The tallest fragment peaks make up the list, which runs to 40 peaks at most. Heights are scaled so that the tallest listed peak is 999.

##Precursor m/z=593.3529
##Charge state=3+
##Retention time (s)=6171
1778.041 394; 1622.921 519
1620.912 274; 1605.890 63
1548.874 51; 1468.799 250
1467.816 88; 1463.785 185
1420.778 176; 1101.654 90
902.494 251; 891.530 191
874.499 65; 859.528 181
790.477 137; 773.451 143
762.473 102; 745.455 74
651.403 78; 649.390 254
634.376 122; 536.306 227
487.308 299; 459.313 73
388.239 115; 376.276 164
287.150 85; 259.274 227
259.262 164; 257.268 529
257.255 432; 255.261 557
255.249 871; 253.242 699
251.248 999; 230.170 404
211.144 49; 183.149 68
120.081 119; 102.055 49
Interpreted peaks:
* 376.276 = y1
* 536.306 = y2
* 649.390 = y3
* 762.473 = y4
* 859.528 = y5
* 388.239 = b2
* 487.308 = b3
* 634.376 = b4
* 790.477 = b5
* 773.451 = b5-NH3
* 902.494 = b6-NH3
* 459.313 = a3
* 1778.041 = precursor
* 102.055 = E immonium
* 120.081 = F immonium
* 230.170 = tag ion
Interpretation: (tmt)-GTVFREPILC(cam)K(tmt)
Reliability: almost certain
Other contenders: n/a
Elemental formula: C75[13C]8H138N18[15N]2O20S | Calculated monoisotopic mass: 1777.0326 Da | Share of listed intensity explained: 31% | Protein: Isocitrate dehydrogenase [NADP] (A0A3Q2DA04) | Residues: 147-157 | Specificity: one end was not made by the enzyme | Residues the ladder does not order: G1-T2

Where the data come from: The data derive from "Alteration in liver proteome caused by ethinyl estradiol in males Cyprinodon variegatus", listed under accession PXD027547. Biological source: Cyprinodon variegatus. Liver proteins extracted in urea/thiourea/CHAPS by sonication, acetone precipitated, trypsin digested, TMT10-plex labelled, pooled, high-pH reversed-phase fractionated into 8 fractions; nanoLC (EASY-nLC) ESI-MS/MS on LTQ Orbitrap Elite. Enzyme: trypsin. MS instrument: LTQ Orbitrap Elite.